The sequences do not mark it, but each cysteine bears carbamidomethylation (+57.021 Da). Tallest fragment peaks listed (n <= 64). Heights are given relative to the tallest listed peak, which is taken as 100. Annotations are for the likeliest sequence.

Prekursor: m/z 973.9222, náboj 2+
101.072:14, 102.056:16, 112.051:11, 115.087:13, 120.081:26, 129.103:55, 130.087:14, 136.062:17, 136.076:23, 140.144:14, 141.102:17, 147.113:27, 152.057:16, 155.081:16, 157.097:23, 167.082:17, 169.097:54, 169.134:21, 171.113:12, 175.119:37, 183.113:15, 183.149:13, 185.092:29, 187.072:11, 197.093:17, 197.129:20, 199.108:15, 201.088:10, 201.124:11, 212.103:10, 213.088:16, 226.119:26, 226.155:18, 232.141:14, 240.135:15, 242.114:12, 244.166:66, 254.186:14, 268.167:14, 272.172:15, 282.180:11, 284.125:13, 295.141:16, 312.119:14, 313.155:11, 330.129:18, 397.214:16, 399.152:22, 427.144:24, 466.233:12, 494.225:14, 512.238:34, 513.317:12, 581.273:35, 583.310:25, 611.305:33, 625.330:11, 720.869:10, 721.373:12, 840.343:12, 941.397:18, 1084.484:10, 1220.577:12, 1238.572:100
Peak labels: 175.119 [y1] | 581.273 [y5] | 840.343 [y8] | 941.397 [y9] | 1238.572 [y12] | 1220.577 [y12-H2O] | 183.113 [b2-H3PO4] | 282.180 [b3-H3PO4] | 397.214 [b4-H3PO4] | 512.238 [b5-H3PO4] | 611.305 [b6-H3PO4] | 330.129 [int. VDD]
Match: IS(ph)VDDVPSLTSGDSSMTR - confident
Error: -2.1 ppm
Explained intensity: 26%
Bond coverage: 5 of 17
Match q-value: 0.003
Organism: Neurospora crassa
Neutral mass: 1945.830 Da
Residues whose order the peaks leave open: I1-V6, P7-L9, S11-D13, S14-T17

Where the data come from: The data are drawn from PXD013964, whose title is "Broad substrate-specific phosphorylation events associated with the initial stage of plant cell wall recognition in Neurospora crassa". The material is from Neurospora crassa. Protein digestion was performed with trypsin. For these measurements the instrument was Q Exactive.